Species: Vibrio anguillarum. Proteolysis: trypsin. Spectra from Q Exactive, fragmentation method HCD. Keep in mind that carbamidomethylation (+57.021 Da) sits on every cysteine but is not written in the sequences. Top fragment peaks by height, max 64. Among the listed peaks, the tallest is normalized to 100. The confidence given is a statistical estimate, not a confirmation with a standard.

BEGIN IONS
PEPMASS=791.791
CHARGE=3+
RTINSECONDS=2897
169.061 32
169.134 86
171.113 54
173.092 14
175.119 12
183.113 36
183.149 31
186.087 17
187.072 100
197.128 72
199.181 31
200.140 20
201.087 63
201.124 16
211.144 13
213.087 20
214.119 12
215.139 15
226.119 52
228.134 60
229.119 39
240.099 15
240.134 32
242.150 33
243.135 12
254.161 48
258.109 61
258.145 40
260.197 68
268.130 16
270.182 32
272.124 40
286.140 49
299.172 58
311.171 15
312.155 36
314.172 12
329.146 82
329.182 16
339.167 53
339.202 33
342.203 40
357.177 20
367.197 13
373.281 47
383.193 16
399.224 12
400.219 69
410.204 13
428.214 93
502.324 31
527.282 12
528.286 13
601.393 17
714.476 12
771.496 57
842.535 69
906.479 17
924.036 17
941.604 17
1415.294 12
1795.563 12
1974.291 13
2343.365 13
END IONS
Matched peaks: 228.13 -> int. VAG; 240.10 -> int. AEG-18; 242.15 -> int. AGL; 258.11 -> int. AEG; 260.20 -> y2; 268.13 -> int. EGV-18; 270.18 -> int. GLV; 272.12 -> b3; 286.14 -> int. EGV; 299.17 -> int. LNA; 329.15 -> b4; 339.17 -> int. EQV-18; 342.20 -> int. LVE; 357.18 -> int. EQV; 373.28 -> y3; 399.22 -> int. GLVE; 400.22 -> a5; 410.20 -> b5-18; 428.21 -> b5; 502.32 -> y4; 527.28 -> b6; 601.39 -> y5; 714.48 -> y6; 771.50 -> y7; 842.54 -> y8; 924.04 -> y17^2; 941.60 -> y9
Call: AAEGVVPRPLNAEQVAGLVELLK
Conf.: 98%
Competing matches: nothing close
Molecular formula: C106H181N29O32; Calculated mass: 2372.3427 Da; Bonds covered: 12 of 22; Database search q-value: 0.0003; Organism: Vibrio anguillarum; Order taken from the database: A1-E3, P7-Q14, L22-K23